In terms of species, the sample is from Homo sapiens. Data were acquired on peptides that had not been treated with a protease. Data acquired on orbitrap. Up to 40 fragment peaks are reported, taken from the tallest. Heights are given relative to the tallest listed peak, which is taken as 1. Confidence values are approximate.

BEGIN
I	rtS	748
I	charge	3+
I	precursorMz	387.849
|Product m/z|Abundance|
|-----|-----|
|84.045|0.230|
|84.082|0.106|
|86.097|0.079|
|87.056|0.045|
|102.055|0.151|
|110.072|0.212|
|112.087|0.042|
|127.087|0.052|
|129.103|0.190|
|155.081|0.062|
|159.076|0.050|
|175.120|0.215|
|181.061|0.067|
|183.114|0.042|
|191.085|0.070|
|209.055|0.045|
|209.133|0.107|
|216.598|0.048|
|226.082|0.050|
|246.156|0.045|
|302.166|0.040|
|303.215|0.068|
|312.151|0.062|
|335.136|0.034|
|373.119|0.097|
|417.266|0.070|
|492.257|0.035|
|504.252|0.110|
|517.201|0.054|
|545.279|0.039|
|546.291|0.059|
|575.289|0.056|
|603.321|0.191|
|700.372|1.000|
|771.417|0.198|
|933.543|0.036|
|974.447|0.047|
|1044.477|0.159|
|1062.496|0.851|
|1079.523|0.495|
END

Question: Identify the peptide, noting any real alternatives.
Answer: ENM(ox)APGENKR (prob. 0.99)

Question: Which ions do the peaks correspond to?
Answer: [(700.372, "y_6"), (84.045, "imm(E-H2O)"), (175.120, "y_1"), (771.417, "y_7"), (603.321, "y_5"), (102.055, "a_1"), (209.133, "y_3++"), (84.082, "imm(K-NH3)"), (373.119, "b_3-H2O"), (303.215, "y_2"), (546.291, "y_4"), (226.082, "b_2-H2O"), (87.056, "imm(N)"), (112.087, "imm(R-NH3)"), (302.166, "y_5++")]